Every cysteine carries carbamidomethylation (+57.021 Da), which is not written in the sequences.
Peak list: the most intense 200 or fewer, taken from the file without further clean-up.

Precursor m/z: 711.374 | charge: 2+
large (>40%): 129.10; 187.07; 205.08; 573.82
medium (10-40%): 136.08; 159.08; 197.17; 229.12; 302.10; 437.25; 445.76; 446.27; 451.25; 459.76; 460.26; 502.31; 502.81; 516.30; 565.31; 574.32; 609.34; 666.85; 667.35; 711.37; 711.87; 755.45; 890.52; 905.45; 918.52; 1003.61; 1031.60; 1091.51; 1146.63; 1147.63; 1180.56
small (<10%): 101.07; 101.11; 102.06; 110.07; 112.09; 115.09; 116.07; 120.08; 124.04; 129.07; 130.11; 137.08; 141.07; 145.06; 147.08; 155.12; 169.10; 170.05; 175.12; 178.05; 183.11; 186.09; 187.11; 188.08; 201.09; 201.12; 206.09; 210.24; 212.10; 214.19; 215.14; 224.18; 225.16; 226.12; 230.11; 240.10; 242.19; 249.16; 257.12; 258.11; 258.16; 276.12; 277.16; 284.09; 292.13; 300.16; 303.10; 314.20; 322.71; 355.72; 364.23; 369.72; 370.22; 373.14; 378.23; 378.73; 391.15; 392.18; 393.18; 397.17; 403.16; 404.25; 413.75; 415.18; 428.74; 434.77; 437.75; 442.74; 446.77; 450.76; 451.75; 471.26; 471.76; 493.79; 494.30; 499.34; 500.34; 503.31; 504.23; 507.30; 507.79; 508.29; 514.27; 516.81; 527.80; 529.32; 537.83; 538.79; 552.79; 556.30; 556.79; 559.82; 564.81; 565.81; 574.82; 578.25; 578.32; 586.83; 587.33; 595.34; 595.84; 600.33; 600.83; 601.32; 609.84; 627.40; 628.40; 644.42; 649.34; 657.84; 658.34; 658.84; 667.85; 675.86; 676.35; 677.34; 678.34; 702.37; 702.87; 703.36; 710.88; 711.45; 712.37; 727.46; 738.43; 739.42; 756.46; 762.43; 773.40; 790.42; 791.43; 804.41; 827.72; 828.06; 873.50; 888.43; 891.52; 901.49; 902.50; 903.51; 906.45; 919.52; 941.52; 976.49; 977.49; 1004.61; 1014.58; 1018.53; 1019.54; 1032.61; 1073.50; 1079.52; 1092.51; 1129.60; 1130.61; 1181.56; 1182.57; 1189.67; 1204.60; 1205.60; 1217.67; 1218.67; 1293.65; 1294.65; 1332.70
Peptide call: KITRQQYLDADA
Reliability: 99%
Mods: none
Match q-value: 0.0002
Observed mass: 1420.733 Da
Order not shown by the fragments: none
Fragment matches: 101.07: imm(Q) | 101.11: a1 | 112.09: imm(R-NH3) | 136.08: imm(Y) | 137.08: imm(Y) 13C | 187.07: y2-H2O | 188.08: y2-H2O 13C | 201.12: int. LD-CO | 205.08: y2 | 206.09: y2 13C | 214.19: a2 | 215.14: int. IT | 224.18: b2-H2O | 225.16: b2-NH3 | 229.12: int. LD | 242.19: b2 | 249.16: int. YL-CO | 257.12: int. QQ | 258.11: y3-H2O | 258.16: int. TR | 276.12: y3 | 277.16: int. YL | 292.13: int. QY | 300.16: int. LDA | 302.10: int. DAD | 303.10: int. DAD 13C | 369.72: b6-NH3^2 | 370.22: b6-NH3^2 13C | 373.14: y4-H2O | 378.23: b6^2 | 378.73: b6^2 13C | 391.15: y4 | 392.18: int. YLD | 393.18: int. YLD 13C | 415.18: int. LDAD | 450.76: b7-H2O^2 | 451.25: b7-NH3^2 | 451.75: b7-NH3^2 13C | 459.76: b7^2 | 460.26: b7^2 13C | 499.34: b4 | 500.34: b4 13C | 504.23: y5 | 507.30: b8-H2O^2 | 507.79: b8-NH3^2 | 508.29: b8-NH3^2 13C | 514.27: int. TRQQ | 516.30: b8^2 | 516.81: b8^2 13C | 564.81: b9-H2O^2 | 565.31: b9-NH3^2 | 565.81: b9-NH3^2 13C | 573.82: b9^2 | 574.32: b9^2 13C | 574.82: b9^2 13C2 | 600.33: b10-H2O^2 | 600.83: b10-NH3^2 | 601.32: b10-NH3^2 13C | 609.34: b10^2 | 609.84: b10^2 13C | 627.40: b5 | 628.40: b5 13C | 657.84: b11-H2O^2 | 658.34: b11-NH3^2 | 658.84: b11-NH3^2 13C | 666.85: b11^2 | 667.35: b11^2 13C | 667.85: b11^2 13C2 | 702.37: precursor-H2O^2 | 711.37: precursor^2 | 711.87: precursor^2 13C | 712.37: precursor^2 13C2 | 727.46: a6 | 738.43: b6-NH3 | 739.42: b6-NH3 13C | 755.45: b6 | 756.46: b6 13C | 890.52: a7 | 891.52: a7 13C | 901.49: b7-NH3 | 902.50: b7-NH3 13C | 918.52: b7 | 919.52: b7 13C | 1003.61: a8 | 1004.61: a8 13C | 1014.58: b8-NH3 | 1031.60: b8 | 1032.61: b8 13C | 1079.52: y9 | 1129.60: b9-NH3 | 1130.61: b9-NH3 13C | 1146.63: b9 | 1147.63: b9 13C | 1180.56: y10 | 1181.56: y10 13C | 1182.57: y10 13C2 | 1189.67: a10 | 1217.67: b10 | 1218.67: b10 13C | 1293.65: y11 | 1294.65: y11 13C | 1332.70: b11

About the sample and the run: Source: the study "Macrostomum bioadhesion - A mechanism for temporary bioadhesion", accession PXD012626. The sample was sourced from Macrostomum lignano. Sample conditions: strain: DV1; material: tail tissue; extract: deglycosylated. The proteins underwent Lys-N digestion. Fragment spectra were generated by HCD and measured on Q Exactive.